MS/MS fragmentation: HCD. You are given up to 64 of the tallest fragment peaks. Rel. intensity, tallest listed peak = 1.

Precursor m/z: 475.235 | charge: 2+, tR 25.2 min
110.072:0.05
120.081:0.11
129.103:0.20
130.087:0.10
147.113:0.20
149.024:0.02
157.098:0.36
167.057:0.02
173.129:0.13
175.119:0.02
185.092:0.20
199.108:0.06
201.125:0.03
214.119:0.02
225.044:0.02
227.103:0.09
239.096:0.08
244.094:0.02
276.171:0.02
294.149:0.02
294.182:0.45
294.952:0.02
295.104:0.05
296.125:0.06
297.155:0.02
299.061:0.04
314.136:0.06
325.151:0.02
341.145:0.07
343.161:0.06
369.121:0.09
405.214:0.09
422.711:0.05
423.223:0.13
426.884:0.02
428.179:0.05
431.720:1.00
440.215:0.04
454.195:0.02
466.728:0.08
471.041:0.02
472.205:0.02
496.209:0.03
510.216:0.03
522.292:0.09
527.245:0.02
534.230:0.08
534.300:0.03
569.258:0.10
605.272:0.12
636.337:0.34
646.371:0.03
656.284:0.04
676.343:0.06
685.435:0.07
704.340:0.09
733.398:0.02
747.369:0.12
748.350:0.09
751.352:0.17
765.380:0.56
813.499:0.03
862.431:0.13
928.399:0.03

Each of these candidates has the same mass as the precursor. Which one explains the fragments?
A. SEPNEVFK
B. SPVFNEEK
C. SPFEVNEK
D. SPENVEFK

D, which is SPENVEFK.

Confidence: very strong, 99%
Fragment ions:
147.113  y1
294.182  y2
423.223  y3
522.292  y4
636.337  y5
765.380  y6
862.431  y7
431.720  y7 2+
185.092  b2
314.136  b3
428.179  b4
527.245  b5
656.284  b6
129.103  y1-H2O
130.087  y1-NH3
276.171  y2-H2O
405.214  y3-H2O
747.369  y6-H2O
748.350  y6-NH3
422.711  y7-H2O 2+
296.125  b3-H2O
510.216  b5-NH3
157.098  a2
466.728  precursor-NH3 2+
199.108  int(PE-CO)
214.119  int(NV)
227.103  int(PE)
244.094  int(EN)
325.151  int(ENV-H2O)
341.145  int(PEN)
343.161  int(ENV)
440.215  int(PENV)
472.205  int(ENVE)
569.258  int(PENVE)
120.081  F immonium